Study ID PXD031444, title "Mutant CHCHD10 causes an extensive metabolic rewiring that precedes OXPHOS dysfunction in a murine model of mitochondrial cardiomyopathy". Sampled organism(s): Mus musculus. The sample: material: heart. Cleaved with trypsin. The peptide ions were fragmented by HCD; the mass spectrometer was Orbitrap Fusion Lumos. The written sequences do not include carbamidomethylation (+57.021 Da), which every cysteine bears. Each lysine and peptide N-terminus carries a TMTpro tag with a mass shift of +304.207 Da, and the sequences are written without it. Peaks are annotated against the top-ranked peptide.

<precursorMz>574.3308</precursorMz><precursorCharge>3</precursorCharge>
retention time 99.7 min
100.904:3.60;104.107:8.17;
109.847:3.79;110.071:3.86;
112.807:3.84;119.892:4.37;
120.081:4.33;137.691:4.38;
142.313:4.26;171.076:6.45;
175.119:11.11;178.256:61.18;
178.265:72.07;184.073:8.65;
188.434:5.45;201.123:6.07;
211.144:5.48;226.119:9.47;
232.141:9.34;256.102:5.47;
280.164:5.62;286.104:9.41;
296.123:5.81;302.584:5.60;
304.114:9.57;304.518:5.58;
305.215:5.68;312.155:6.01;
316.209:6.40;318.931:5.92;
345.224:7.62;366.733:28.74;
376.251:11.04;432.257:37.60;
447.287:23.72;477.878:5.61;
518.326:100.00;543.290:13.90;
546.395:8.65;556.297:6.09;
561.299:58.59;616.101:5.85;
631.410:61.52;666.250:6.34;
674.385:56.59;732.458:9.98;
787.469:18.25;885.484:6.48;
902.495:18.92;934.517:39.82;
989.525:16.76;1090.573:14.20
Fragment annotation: y1 175.119; y2 232.141; y3 345.224; y4 432.257; y5 561.299; y6 674.385; y7 787.469; y8 902.495; y9 989.525; y10 1090.573; b1 376.251; b2 447.287; b3 518.326; b4 631.410; b5 732.458; b7 934.517; y5-H2O 543.290; int. SL 201.123; int. TSD-H2O 286.104; int. TSD 304.114; tag ion 305.215
Possible identities: {"AAAITSDLLESLGR": 0.99}
PTMs: only the fixed ones
Elemental formula: C68[13C]7H130N18[15N]2O25
Mass error: +0.8 ppm
Share of listed intensity explained: 63%
Bond coverage: 13 of 13
Taxon: Mus musculus
Measured neutral mass: 1719.971 Da